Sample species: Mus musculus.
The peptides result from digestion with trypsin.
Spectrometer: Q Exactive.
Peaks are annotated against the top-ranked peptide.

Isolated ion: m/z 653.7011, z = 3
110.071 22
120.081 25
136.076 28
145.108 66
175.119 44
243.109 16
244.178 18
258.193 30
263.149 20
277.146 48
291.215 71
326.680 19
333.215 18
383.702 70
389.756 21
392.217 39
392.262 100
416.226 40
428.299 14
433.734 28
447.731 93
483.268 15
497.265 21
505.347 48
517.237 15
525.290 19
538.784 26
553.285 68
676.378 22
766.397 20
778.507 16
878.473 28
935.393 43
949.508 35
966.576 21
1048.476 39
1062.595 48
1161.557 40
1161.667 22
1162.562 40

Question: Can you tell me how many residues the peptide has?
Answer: Its length is 15 residues.

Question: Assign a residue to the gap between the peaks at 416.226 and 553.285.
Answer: The step is 137.059; histidine (H) has residue mass 137.059 and matches it.

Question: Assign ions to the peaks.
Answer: 110.071 (Imm-H), 120.081 (Imm-F), 145.108 (cleaved tag), 243.109 (internal-NQ), 277.146 (b4(2+)), 291.215 (y1), 326.680 (b5(2+)), 383.702 (b6(2+)), 392.262 (y2), 416.226 (b3), 447.731 (b7(2+)), 497.265 (b8(2+)), 505.347 (y3), 525.290 (a4), 538.784 (b9-18(2+)), 553.285 (b4), 766.397 (b6), 966.576 (y7)

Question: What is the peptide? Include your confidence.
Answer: [+144.1021]-N[+0.9840]GVHVNQVTNVFITK[+144.1021] (95%)

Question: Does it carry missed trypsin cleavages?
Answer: Zero.

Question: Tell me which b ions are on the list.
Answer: b3, b4, b5, b6, b7 and b8.

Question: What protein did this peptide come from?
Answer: Ectonucleotide pyrophosphatase/phosphodiesterase family member 5 (Enpp5, Q9EQG7), residues 57 to 71.

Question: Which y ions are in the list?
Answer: y1, y2, y3 and y7.